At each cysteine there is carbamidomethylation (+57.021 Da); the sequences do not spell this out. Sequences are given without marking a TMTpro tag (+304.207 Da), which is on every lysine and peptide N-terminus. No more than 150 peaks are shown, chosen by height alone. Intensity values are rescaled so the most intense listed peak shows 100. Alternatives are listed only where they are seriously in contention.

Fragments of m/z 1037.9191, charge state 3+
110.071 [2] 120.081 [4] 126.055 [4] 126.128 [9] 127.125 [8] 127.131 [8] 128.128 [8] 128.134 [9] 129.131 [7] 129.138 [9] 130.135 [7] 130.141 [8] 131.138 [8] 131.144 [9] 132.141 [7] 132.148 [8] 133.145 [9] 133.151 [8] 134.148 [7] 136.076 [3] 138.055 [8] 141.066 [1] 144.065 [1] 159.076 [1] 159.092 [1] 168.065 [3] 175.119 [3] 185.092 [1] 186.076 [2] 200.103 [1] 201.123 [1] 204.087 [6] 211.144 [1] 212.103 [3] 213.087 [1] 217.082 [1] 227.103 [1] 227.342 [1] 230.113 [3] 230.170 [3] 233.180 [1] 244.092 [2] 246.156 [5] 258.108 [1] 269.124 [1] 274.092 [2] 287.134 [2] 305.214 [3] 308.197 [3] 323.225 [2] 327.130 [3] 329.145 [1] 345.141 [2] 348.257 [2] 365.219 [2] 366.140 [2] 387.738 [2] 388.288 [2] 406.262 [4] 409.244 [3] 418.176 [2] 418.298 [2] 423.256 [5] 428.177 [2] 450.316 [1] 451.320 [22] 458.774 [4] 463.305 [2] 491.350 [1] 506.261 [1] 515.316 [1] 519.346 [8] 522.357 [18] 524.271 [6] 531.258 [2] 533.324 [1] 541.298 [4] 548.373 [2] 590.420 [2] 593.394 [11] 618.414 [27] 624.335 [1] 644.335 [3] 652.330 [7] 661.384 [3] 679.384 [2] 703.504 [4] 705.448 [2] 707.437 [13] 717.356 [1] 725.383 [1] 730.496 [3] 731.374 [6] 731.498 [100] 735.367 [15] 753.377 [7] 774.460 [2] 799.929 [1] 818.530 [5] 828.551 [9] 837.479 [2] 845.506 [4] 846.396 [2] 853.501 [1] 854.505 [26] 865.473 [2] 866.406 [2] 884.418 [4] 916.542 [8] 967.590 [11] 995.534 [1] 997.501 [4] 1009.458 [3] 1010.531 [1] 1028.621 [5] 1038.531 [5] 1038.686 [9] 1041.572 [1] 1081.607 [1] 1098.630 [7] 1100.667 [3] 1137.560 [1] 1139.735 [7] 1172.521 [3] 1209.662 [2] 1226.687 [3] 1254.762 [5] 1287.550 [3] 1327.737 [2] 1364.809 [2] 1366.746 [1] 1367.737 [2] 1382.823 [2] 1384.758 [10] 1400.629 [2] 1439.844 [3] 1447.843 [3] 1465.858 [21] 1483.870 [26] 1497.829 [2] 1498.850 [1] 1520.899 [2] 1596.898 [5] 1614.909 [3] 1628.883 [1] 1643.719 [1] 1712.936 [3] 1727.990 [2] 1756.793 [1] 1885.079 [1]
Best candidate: TIVLPPLTDQTMIGTQMIFNAAK (confidence 99%)
Molecular formula: C128[13C]14H237N29[15N]4O39S2
Intensity explained: 71%
Protein: Unc-13 homolog A (Unc13a, A0A8I5ZXL5)
Taxon: Rattus norvegicus
Neutral mass: 3110.735 Da
Residues whose order the peaks leave open: P6-T8
Marked peaks: y1+ (451.320), y2+ (522.357), y3+ (593.394), y4+ (707.437), y5+ (854.505), y6+ (967.590), y7+ (1098.630), y8+ (1226.687), y9+ (1327.737), y10+ (1384.758), y11+ (1497.829), y12+ (1628.883), y13++ (865.473), b1+ (406.262), b2+ (519.346), b3+ (618.414), b4+ (731.498), b5+ (828.551), b8+ (1139.735), b9+ (1254.762), b10+ (1382.823), b11+ (1483.870), b12+ (1614.909), b13+ (1727.990), y5-NH3+ (837.479), y7-NH3+ (1081.607), y8-NH3+ (1209.662), y10-H2O+ (1366.746), y10-NH3+ (1367.737), b10-H2O+ (1364.809), b11-H2O+ (1465.858), b12-H2O+ (1596.898), a2+ (491.350), a3+ (590.420), a4+ (703.504), GT-H2O internal (141.066), GT internal (159.076), LP internal (211.144), QT-H2O internal (212.103), TD internal (217.082), QT internal (230.113), DQ internal (244.092), GTQ-H2O internal (269.124), GTQ internal (287.134), LPP internal (308.197), TDQ-H2O internal (327.130), TDQ internal (345.141), PPLT internal (409.244), GTQM internal (418.176), PPLTD internal (524.271), PPLTDQ internal (652.330), Imm-F (120.081), intact tag (305.214), reporter (126.128), reporter (127.125), reporter (127.131), reporter (128.128), reporter (128.134), reporter (129.131), reporter (129.138), reporter (130.135), reporter (130.141), reporter (131.138), reporter (131.144), reporter (132.141), reporter (132.148), reporter (133.145), reporter (133.151), reporter (134.148)

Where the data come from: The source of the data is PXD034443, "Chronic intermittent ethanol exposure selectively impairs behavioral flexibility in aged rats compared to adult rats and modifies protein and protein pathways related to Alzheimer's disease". Sample from Rattus norvegicus. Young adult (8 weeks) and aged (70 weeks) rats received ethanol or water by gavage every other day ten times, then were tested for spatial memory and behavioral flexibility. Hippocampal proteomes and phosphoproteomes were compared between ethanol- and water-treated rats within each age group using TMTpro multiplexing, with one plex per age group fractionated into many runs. Sample details: material: hippocampus; time: young adult (8 weeks old at start); tmt mix: ethanol gavage and water gavage rats; fraction: 20. Protein digestion was performed with trypsin. Run on Q Exactive HF.